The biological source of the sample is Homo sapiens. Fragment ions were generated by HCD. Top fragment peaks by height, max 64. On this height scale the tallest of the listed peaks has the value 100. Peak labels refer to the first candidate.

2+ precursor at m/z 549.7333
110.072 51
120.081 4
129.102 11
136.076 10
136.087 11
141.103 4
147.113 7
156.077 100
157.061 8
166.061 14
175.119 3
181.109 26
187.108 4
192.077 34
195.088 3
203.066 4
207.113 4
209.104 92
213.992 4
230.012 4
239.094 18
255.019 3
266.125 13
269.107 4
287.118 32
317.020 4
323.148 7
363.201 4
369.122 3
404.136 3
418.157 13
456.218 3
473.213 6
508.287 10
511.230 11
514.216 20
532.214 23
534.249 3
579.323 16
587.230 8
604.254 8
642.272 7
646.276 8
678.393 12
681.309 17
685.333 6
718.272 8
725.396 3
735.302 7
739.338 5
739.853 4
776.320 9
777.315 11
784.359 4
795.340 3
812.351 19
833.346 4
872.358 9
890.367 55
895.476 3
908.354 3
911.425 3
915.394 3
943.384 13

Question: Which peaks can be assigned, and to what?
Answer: [(156.08, "y1"), (287.12, "y2"), (418.16, "y3"), (776.32, "y6"), (833.35, "y7"), (890.37, "y8"), (514.22, "y9^2"), (209.10, "b2"), (266.13, "b3"), (323.15, "b4"), (534.25, "b6"), (681.31, "b7"), (812.35, "b8"), (943.38, "b9"), (269.11, "y2-H2O"), (181.11, "a2"), (784.36, "a8"), (915.39, "a9"), (195.09, "HG internal"), (110.07, "Imm-H"), (120.08, "Imm-F")]

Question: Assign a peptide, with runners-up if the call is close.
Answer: AHGGPNFMMH [99%]

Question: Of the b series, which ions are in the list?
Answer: b2, b3, b4, b6, b7, b8 and b9.

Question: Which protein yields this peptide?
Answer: CCR4-NOT transcription complex subunit 1 (CNOT1, A5YKK6), residues 1824 to 1833.